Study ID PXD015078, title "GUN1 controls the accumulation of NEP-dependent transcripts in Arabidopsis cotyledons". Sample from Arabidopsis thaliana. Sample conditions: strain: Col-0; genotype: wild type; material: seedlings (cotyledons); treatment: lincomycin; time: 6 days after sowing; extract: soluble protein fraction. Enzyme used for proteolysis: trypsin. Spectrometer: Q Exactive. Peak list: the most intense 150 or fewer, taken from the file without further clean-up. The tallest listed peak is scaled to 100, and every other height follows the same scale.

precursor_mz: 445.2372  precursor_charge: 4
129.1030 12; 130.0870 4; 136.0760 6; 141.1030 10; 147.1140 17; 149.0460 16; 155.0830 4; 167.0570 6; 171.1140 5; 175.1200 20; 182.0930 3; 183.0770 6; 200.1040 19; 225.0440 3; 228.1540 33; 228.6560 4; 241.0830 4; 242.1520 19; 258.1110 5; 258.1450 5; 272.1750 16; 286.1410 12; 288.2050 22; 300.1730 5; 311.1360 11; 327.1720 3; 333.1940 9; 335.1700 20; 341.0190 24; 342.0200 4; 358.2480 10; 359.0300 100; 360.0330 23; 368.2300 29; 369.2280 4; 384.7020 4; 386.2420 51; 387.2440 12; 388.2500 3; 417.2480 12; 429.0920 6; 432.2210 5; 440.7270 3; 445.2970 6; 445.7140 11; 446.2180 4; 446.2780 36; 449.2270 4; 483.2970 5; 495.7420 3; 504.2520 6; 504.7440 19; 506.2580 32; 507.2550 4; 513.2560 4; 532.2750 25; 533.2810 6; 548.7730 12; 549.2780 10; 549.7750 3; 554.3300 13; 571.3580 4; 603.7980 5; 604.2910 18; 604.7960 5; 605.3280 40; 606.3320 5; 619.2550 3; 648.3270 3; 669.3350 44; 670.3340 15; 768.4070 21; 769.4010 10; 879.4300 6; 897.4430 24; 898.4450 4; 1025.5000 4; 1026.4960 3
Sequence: KVASPAQAQEVHDELR [99%]
Mods: none
Molecular formula: C75H124N24O26
Share of listed intensity explained: 50%
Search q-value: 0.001
Protein match: Triosephosphate isomerase, cytosolic (CTIMC, P48491)
Residues: 175-190
Stretches of unproven order: K1-S4
Annotation:
| m/z | ion |
|---|---|
| 141.1030 | b(3)-H2O++ |
| 171.1140 | internal VA |
| 175.1200 | y(1) |
| 200.1040 | internal AQ |
| 242.1520 | b(5)++ |
| 258.1110 | internal QE |
| 258.1450 | internal VAS |
| 288.2050 | y(2) |
| 335.1700 | y(5)++ |
| 358.2480 | a(4) |
| 368.2300 | b(4)-H2O |
| 384.7020 | y(6)++ |
| 386.2420 | b(4) |
| 387.2440 | b(4) isotope |
| 388.2500 | b(4) 2nd isotope |
| 417.2480 | y(3) |
| 440.7270 | prec-H2O++++ |
| 449.2270 | y(7)++ |
| 483.2970 | b(5) |
| 504.2520 | y(8)-H2O++ |
| 504.7440 | y(8)-NH3++ |
| 513.2560 | y(8)++ |
| 532.2750 | y(4) |
| 533.2810 | y(4) isotope |
| 548.7730 | y(9)++ |
| 549.2780 | y(9)++ isotope |
| 549.7750 | y(9)++ 2nd isotope |
| 554.3300 | b(6) |
| 603.7980 | y(10)-H2O++ |
| 604.2910 | y(10)-NH3++ |
| 604.7960 | y(10)-NH3++ isotope |
| 648.3270 | y(11)++ |
| 669.3350 | y(5) |
| 670.3340 | y(5) isotope |
| 768.4070 | y(6) |
| 879.4300 | y(7)-H2O |
| 897.4430 | y(7) |
| 898.4450 | y(7) isotope |
| 1025.5000 | y(8) |
| 1026.4960 | y(8) isotope |